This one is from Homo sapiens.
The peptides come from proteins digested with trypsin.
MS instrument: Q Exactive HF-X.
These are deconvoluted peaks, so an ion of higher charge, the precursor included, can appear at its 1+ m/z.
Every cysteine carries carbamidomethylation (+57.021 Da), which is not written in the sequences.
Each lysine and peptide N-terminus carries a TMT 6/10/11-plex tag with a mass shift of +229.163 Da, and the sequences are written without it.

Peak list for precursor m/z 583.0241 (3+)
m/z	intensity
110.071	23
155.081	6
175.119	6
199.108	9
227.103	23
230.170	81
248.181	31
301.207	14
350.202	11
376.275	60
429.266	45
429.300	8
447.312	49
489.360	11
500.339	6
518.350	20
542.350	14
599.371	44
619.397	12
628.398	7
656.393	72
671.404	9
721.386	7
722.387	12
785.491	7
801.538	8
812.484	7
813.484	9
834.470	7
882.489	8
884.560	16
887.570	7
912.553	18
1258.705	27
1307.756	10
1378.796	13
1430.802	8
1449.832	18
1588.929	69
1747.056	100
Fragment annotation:
* 376.275 = y1 +K
* 489.360 = y2 +I
* 1258.705 = b8
* 1747.056 = prec
* 230.170 = intact tag
Likeliest peptide: KGPSSVEDIK (40%); else other (60%)
Observed mass: 1746.050 Da